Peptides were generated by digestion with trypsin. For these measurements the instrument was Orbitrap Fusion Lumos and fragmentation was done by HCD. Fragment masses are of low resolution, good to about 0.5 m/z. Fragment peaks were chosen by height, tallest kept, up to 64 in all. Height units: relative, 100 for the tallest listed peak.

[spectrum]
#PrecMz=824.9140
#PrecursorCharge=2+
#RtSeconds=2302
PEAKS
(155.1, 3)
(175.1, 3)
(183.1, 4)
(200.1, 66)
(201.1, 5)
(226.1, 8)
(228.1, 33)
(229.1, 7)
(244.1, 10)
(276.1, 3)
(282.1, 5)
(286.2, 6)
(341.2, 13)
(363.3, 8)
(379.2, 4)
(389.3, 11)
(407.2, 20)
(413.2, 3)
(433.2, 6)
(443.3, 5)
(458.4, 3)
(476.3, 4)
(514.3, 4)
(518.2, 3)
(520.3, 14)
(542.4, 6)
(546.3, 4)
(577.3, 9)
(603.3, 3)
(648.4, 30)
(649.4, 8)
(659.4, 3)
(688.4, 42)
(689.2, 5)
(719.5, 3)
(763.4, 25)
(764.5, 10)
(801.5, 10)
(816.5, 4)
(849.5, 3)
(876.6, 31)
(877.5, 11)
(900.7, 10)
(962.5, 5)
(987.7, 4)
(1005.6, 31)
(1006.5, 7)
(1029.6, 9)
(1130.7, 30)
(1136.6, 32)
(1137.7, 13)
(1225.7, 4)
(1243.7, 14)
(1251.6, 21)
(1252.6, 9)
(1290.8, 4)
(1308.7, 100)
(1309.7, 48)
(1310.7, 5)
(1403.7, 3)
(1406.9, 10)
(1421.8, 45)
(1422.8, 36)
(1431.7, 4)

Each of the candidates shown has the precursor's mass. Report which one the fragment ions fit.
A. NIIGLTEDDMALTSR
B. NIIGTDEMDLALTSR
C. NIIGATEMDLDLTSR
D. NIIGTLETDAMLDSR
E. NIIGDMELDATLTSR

The peptide is NIIGDMELDATLTSR (E). b and y ions matched: 8 for A, 9 for B, 8 for C, 6 for D and 14 for E.

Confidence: confident
Marked peaks: 175.1 (y1), 363.3 (y3), 476.3 (y4), 577.3 (y5), 648.4 (y6), 763.4 (y7), 876.6 (y8), 1005.6 (y9), 1136.6 (y10), 1251.6 (y11), 1308.7 (y12), 1421.8 (y13), 228.1 (b2), 341.2 (b3), 458.4 (y4-18), 987.7 (y9-18), 1290.8 (y12-18), 1403.7 (y13-18), 200.1 (a2), 649.4 (y6 iso1), 764.5 (y7 iso1), 877.5 (y8 iso1), 1006.5 (y9 iso1), 1137.7 (y10 iso1), 1252.6 (y11 iso1), 1309.7 (y12 iso1), 1422.8 (y13 iso1)